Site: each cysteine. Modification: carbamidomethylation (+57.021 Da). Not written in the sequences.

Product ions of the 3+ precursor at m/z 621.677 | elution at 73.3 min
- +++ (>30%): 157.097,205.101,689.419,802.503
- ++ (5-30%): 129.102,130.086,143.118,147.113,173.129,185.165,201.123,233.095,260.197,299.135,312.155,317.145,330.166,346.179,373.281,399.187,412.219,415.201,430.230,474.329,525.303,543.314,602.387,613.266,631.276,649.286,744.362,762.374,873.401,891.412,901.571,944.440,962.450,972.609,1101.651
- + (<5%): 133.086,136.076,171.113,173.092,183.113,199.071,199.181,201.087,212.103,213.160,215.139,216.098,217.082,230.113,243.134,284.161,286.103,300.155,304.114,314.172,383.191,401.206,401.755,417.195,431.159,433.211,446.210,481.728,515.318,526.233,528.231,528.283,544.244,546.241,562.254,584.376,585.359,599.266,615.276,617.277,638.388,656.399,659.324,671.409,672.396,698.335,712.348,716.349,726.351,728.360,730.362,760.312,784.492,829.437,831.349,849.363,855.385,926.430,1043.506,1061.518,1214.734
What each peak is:
y1 +K	147.113
y2 +L	260.197
y3 +L	373.281
y4 +T	474.329
y5 +Q	602.387
y6 +S	689.419
y7 +I	802.503
y7++	401.755
y8 +V	901.571
y9 +A	972.609
y10 +E	1101.651
y11 +L	1214.734
b2 +TM	233.095
b3 +L	346.179
b4 +S	433.211
b5 +E	562.254
b6 +S	649.286
b7 +L	762.374
b8 +E	891.412
b9 +A	962.450
b10 +V	1061.518
y1-H2O	129.102
y1-NH3	130.086
y5-H2O	584.376
y5-NH3	585.359
y6-H2O	671.409
y6-NH3	672.396
y7-H2O	784.492
b4-H2O	415.201
b5-H2O	544.244
b6-H2O	631.276
b7-H2O	744.362
b8-H2O	873.401
b9-H2O	944.440
b10-H2O	1043.506
a2	205.101
AV-CO internal	143.118
AV internal	171.113
EA-CO internal	173.092
LS-CO internal	173.129
LS-H2O internal	183.113
VI-CO internal	185.165
SE-H2O internal	199.071
EA internal	201.087
LS internal	201.123
QT-H2O internal	212.103
VI internal	213.160
TL internal	215.139
SQ internal	216.098
SE internal	217.082
QT internal	230.113
LE internal	243.134
SES-H2O internal	286.103
SQT-H2O internal	299.135
EAV internal	300.155
SES internal	304.114
LSE-H2O internal	312.155
LEA internal	314.172
SQT internal	317.145
LSE internal	330.166
SLEA internal	401.206
LSES internal	417.195
ISQT internal	430.230
Match: TMLSESLEAVISQTLLK
Probability: 99%
Calculated monoisotopic mass: 1862.0071 Da; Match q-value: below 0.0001; Source protein: Type IV pilus twitching motility protein PilT (pilT, Q0K742); Residues: 254-270; Species: Cupriavidus necator; Precursor neutral mass: 1862.009 Da; Stretches of unproven order: T1-M2

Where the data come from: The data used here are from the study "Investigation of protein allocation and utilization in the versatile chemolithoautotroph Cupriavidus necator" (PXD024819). The specimen is from Cupriavidus necator H16. Sample details: strain: H16 (DSM 428); genome: GCA_000009285.2; material: whole cells; setting: chemostat steady state; medium: minimal medium, ammonium limitation (fructose carbon source); dilution rate: 0.20 per hour. Cleaved with trypsin. Acquisition: HCD on Q Exactive HF.